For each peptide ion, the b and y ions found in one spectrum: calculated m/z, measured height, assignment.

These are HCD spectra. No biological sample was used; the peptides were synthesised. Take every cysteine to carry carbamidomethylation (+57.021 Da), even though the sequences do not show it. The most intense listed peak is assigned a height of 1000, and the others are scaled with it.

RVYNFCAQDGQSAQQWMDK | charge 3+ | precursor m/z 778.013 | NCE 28
<peaks>
147.113[240] y1,
256.177[60] b2,
262.140[370] y2,
340.679[60] b5²⁺,
393.180[420] y3,
419.240[200] b3,
420.695[70] b6²⁺,
456.213[80] b7²⁺,
533.283[400] b4,
577.756[80] b9²⁺,
579.260[590] y4,
680.352[540] b5,
707.318[370] y5,
713.812[90] b12²⁺,
746.828[90] y13²⁺,
835.377[290] y6,
840.382[670] b6,
906.414[540] y7,
911.419[730] b7,
970.429[180] b16²⁺,
993.446[1000] y8,
1039.478[490] b8,
1121.504[210] y9,
1178.526[290] y10,
1211.526[120] b10,
1293.553[270] y11
</peaks>

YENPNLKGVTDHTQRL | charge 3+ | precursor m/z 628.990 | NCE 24
<peaks>
132.102[30] y1,
293.113[610] b2,
327.688[80] y5²⁺,
385.201[40] y6²⁺,
407.156[240] b3,
416.262[40] y3,
435.725[70] y7²⁺,
485.259[20] y8²⁺,
513.770[90] y9²⁺,
517.309[80] y4,
577.817[70] y10²⁺,
634.359[60] y11²⁺,
654.368[90] y5,
684.831[30] b12²⁺,
691.381[80] y12²⁺,
739.907[1000] y13²⁺,
769.395[40] y6,
796.929[850] y14²⁺,
861.450[160] y15²⁺,
870.443[60] y7,
916.452[20] b8,
1015.521[20] b9,
1026.533[60] y9,
1154.628[20] y10,
1231.595[20] b11
</peaks>

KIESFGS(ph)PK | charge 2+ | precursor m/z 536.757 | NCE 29
<peaks>
147.113[523] y1,
242.186[182] b2,
244.166[1000] y2,
371.229[136] b3,
615.254[114] y5,
702.286[387] y6,
831.328[682] y7,
944.412[705] y8
</peaks>

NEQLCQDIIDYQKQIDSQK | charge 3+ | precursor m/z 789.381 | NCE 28
<peaks>
147.113[120] y1,
244.093[360] b2,
362.203[250] y3,
372.151[670] b3,
477.230[70] y4,
485.235[70] b4,
569.299[100] y9²⁺,
590.314[150] y5,
626.812[170] y10²⁺,
683.354[240] y11²⁺,
718.373[180] y6,
739.896[100] y12²⁺,
797.410[260] y13²⁺,
846.468[70] y7,
861.439[340] y14²⁺,
941.454[1000] y15²⁺,
997.996[740] y16²⁺,
1002.970[50] b16²⁺,
1062.026[210] y17²⁺,
1137.590[50] y9,
1252.617[150] y10,
1365.701[70] y11
</peaks>

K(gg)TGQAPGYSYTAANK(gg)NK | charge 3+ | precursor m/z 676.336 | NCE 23
<peaks>
147.113[50] y1,
261.156[90] y2,
344.193[120] b2,
344.690[20] y5²⁺,
349.185[10] b6²⁺,
377.696[30] b7²⁺,
380.209[60] y6²⁺,
401.214[10] b3,
430.733[190] y7²⁺,
459.227[140] b8²⁺,
502.743[210] b9²⁺,
503.294[40] y3,
512.265[170] y8²⁺,
529.273[80] b4,
555.781[160] y9²⁺,
584.275[150] b10²⁺,
600.310[470] b5,
617.337[290] y4,
634.799[350] b11²⁺,
637.312[40] y10²⁺,
670.318[1000] b12²⁺,
688.374[570] y5,
705.836[170] b13²⁺,
714.349[320] y12²⁺,
749.868[90] y13²⁺,
754.384[140] b7,
759.411[560] y6,
762.857[30] b14²⁺,
813.897[10] y14²⁺,
842.408[160] y15²⁺,
860.458[500] y7,
883.926[70] b15²⁺,
892.932[30] y16²⁺,
917.448[150] b8,
940.948[60] b16²⁺,
1004.480[150] b9,
1023.522[140] y8,
1110.554[120] y9,
1167.543[80] b10,
1268.591[20] b11
</peaks>

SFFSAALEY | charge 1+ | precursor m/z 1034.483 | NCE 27
<peaks>
235.108[204] b2,
311.124[92] y2,
382.176[184] b3,
424.208[51] y3,
469.208[92] b4,
540.245[214] b5,
611.282[1000] b6,
653.314[51] y6,
724.366[245] b7,
800.383[31] y7,
853.409[112] b8
</peaks>

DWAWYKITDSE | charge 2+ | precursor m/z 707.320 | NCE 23
<peaks>
148.060[180] y1,
235.092[280] y2,
302.114[1000] b2,
350.119[90] y3,
373.151[800] b3,
451.167[90] y4,
521.248[30] y8²⁺,
556.767[40] y9²⁺,
559.230[190] b4,
564.251[50] y5,
590.277[30] b9²⁺,
633.793[50] b10²⁺,
649.806[10] y10²⁺,
692.346[260] y6,
722.293[80] b5,
850.388[10] b6,
855.409[640] y7,
963.472[110] b7,
1041.489[560] y8,
1064.520[90] b8,
1112.526[500] y9,
1179.547[110] b9,
1266.579[30] b10
</peaks>

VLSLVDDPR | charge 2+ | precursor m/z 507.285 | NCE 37
<peaks>
175.119[70] y1,
213.160[100] b2,
272.172[1000] y2,
300.192[50] b3,
502.226[10] y4,
601.294[30] y5,
714.378[20] y6,
801.410[90] y7
</peaks>

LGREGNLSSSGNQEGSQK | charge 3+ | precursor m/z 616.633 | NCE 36
<peaks>
147.113[110] y1,
171.113[20] b2,
275.171[80] y2,
314.164[60] b6²⁺,
327.214[50] b3,
362.203[160] y3,
370.706[70] b7²⁺,
395.688[20] y7²⁺,
414.222[70] b8²⁺,
419.225[460] y4,
456.257[30] b4,
513.278[40] b5,
548.267[310] y5,
611.289[30] y12²⁺,
627.321[1000] b6,
650.816[20] b13²⁺,
676.326[130] y6,
740.405[330] b7,
790.369[150] y7,
827.437[210] b8,
847.390[360] y8,
914.469[90] b9,
934.422[280] y9,
1001.501[40] b10,
1021.454[290] y10,
1058.522[50] b11,
1108.487[100] y11,
1172.565[30] b12
</peaks>

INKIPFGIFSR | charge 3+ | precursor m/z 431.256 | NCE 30
<peaks>
175.119[140] y1,
205.113[50] y3²⁺,
261.655[40] y4²⁺,
262.151[200] y2,
283.687[20] b5²⁺,
356.229[110] b3,
409.219[1000] y3,
412.227[30] y7²⁺,
469.313[240] b4,
522.303[150] y4,
566.366[50] b5,
579.325[740] y5,
713.434[20] b6,
726.393[100] y6,
770.456[250] b7,
823.446[70] y7,
883.540[20] b8
</peaks>